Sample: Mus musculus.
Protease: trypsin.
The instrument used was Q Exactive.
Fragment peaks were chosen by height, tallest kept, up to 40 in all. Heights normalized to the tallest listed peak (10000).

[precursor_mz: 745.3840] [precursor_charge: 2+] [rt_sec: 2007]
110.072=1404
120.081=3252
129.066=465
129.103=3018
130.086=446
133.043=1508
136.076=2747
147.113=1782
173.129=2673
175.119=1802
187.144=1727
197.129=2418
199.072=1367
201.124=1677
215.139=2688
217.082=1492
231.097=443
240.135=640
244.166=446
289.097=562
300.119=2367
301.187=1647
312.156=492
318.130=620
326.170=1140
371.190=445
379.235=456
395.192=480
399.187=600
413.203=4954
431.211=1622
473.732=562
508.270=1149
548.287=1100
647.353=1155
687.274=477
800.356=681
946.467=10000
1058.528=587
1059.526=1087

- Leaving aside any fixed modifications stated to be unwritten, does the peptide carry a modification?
  Modified: yes (carbamidomethylation on C10).

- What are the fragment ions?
  147.113 (y1), 548.287 (y4), 647.353 (y5), 946.467 (y8), 473.732 (y8^2), 215.139 (b2), 431.211 (b4), 129.103 (y1-H2O), 130.086 (y1-NH3), 197.129 (b2-H2O), 326.170 (b3-H2O), 413.203 (b4-H2O), 187.144 (a2), 173.129 (int(SI-CO)), 199.072 (int(ES-H2O)), 201.124 (int(SI)), 217.082 (int(ES)), 231.097 (int(TE)), 289.097 (int(C[Carbamidomethyl]Q)), 300.119 (int(PSD)), 318.130 (int(TES)), 399.187 (int(PSDV)), 687.274 (int(PSDVC[Carbamidomethyl]Q)), 133.043 (imm C(cam))

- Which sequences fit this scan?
  - LTESIPSDVC[Carbamidomethyl]QLK	firm

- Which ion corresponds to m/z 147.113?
  The peak at m/z 147.113 comes from y1, that is, the last residue (K), charge 1+.